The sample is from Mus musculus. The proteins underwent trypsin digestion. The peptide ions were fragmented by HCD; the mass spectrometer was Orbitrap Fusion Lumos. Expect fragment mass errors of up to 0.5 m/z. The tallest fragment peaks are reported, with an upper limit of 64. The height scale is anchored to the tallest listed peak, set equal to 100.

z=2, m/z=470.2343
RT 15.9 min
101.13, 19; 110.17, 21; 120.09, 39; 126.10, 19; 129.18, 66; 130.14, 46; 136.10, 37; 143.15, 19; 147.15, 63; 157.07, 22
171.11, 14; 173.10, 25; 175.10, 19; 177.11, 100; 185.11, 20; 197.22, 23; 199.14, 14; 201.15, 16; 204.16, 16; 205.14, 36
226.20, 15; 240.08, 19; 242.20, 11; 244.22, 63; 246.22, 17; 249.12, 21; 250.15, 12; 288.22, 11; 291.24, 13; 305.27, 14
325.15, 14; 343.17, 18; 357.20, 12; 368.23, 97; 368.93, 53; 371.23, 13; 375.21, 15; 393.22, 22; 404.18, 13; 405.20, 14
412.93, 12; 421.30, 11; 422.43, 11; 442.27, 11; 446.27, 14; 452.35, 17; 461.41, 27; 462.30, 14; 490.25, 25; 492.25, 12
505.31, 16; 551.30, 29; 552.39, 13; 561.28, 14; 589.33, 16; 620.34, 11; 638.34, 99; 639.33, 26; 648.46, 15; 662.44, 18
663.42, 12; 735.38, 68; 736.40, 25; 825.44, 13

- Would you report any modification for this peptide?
  None.

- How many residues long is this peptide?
  9 residues in total.

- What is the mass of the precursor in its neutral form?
  Using (m/z − 1.00728) × 2, the mass is 938.454 Da.

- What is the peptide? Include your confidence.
  TCPSGTFVK
Match probability: 0.99

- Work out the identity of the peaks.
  {"120.09": "imm. F", "129.18": "y1-H2O", "147.15": "y1", "177.11": "a2", "205.14": "b2", "246.22": "y2", "368.23": "y7(2+)", "375.21": "y3-H2O", "393.22": "y3", "461.41": "parent-H2O(2+)", "551.30": "y5", "552.39": "y5 iso1", "620.34": "y6-H2O", "638.34": "y6", "639.33": "y6 iso1", "735.38": "y7", "736.40": "y7 iso1"}